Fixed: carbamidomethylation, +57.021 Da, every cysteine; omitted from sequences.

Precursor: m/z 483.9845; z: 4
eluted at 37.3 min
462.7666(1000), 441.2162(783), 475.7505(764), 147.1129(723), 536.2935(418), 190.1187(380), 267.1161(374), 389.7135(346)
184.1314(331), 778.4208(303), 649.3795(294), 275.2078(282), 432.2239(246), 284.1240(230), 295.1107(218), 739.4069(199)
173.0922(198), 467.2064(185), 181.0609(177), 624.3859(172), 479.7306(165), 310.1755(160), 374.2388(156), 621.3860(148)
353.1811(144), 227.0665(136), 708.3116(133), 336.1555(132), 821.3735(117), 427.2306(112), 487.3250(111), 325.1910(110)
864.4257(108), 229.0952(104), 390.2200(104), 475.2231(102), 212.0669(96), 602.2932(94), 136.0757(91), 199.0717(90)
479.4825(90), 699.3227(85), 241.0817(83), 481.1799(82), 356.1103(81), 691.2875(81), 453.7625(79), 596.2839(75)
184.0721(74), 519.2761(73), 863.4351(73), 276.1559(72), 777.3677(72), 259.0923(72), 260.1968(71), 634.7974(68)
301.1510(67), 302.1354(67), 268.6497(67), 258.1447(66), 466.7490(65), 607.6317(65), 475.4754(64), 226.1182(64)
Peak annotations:
* 147.1129 = y1 +K
* 275.2078 = y2 +K
* 519.2761 = y4 +ED
* 777.3677 = y6 +EE
* 602.2932 = y14^3
* 596.2839 = b14^3
* 227.0665 = b2-17
* 356.1103 = b3-17
* 441.2162 = b7-18^2
* 634.7974 = b10-17^2
* 699.3227 = b11-17^2
* 479.4825 = parent-18^4
* 479.7306 = parent-17^4
Putative peptide: QDEEQRLKEEEEDKK
Match probability: 90%
Modified residues: none; Theoretical neutral mass: 1931.9072 Da; From protein: Calreticulin (CALR, P27797); Protein positions: 361-375; Taxon: Homo sapiens; Precursor neutral mass: 1931.909 Da; Order not shown by the fragments: D2-E9, E12-D13

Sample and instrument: The sample material stems from Homo sapiens. Recorded for this sample: material: high-grade serous ovarian tumour tissue; clinical group: high-grade serous ovarian cancer. Cleaved with trypsin. Tandem mass spectra were obtained by HCD.